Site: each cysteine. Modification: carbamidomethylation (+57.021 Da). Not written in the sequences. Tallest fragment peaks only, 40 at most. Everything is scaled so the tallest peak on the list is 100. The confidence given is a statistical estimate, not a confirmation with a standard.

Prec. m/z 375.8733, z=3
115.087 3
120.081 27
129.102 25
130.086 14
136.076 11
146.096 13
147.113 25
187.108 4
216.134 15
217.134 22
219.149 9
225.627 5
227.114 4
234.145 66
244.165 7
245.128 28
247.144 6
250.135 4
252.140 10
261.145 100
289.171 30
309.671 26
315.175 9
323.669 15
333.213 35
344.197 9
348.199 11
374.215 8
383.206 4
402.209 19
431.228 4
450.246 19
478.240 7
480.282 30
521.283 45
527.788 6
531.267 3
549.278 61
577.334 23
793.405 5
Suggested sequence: ASRSFPFVSK [99%]
Precursor mass error: +0.2 ppm
Share of listed intensity explained: 72%
Bonds covered: 8 of 9
Protein match: Carbamoyl-phosphate synthase [ammonia], mitochondrial (CPS1, P31327)
Protein's organism: Homo sapiens
Neutral mass: 1124.598 Da
Order taken from the database: S2-R3
Identified fragments:
* 120.08 = Imm-F
* 129.10 = y(1)-H2O
* 130.09 = y(1)-NH3
* 147.11 = y(1)
* 187.11 = int(VS)
* 216.13 = y(2)-H2O
* 217.13 = int(FP-CO)
* 219.15 = int(FV-CO)
* 234.15 = y(2)
* 245.13 = int(FP)
* 247.14 = int(FV)
* 289.17 = y(5)++
* 315.18 = b(3)
* 323.67 = b(6)++
* 333.21 = y(3)
* 344.20 = int(PFV)
* 374.22 = a(4)
* 402.21 = b(4)
* 431.23 = int(PFVS)
* 478.24 = int(SRSF)
* 480.28 = y(4)
* 521.28 = a(5)
* 527.79 = y(9)++
* 531.27 = b(5)-H2O
* 549.28 = b(5)
* 577.33 = y(5)
* 793.41 = b(7)

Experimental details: The material is from Homo sapiens. Experimental condition: method: Q Exactive, LC-MS/MS. The proteins underwent trypsin digestion. How were the ions fragmented? By HCD.